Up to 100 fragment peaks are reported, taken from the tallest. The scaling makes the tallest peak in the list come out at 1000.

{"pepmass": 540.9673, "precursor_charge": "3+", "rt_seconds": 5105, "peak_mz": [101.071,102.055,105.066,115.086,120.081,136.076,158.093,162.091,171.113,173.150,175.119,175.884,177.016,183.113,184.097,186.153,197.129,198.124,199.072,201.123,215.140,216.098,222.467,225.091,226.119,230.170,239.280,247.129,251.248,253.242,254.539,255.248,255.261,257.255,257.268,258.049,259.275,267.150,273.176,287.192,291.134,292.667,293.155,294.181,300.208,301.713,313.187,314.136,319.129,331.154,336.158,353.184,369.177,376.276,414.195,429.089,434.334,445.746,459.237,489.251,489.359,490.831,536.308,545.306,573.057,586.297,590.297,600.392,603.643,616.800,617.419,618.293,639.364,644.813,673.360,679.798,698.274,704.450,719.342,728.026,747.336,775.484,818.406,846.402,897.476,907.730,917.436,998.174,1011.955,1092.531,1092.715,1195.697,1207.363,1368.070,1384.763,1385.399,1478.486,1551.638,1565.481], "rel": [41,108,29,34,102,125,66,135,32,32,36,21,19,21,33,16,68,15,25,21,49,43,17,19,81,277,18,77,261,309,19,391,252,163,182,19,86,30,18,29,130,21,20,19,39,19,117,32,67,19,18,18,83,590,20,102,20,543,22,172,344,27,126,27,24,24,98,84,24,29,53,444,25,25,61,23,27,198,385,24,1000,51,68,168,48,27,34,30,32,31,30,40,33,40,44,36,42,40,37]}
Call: (tmt)-GSDEEVASQLK(tmt) 0.99
Modified residues: a TMT 6/10/11-plex tag on the N-terminus and a TMT 6/10/11-plex tag on K11 | Error: +1.8 ppm | Matched intensity: 45% | Bond coverage: 9 of 10 | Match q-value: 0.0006 | From protein: Na(+)/H(+) exchange regulatory cofactor NHE-RF (A0A3Q2GJW4) | Measured neutral mass: 1619.880 Da | Stretches of unproven order: S2-D3
Assigned peaks: y_1 at 376.28 | y_2 at 489.36 | y_3 at 617.42 | y_4 at 704.45 | y_5 at 775.48 | b_1 at 287.19 | b_3 at 489.25 | b_4 at 618.29 | b_5 at 747.34 | b_6 at 846.40 | b_7 at 917.44 | y_3-NH3 at 600.39 | a_4 at 590.30 | a_5 at 719.34 | a_6 at 818.41 | Imm-Q at 101.07 | Imm-E at 102.06 | intact tag at 230.17

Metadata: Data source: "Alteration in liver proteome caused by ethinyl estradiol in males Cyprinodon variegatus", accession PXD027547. The sample was obtained from Cyprinodon variegatus. Protease for the digest: trypsin. Measurements were performed with LTQ Orbitrap Elite as the instrument.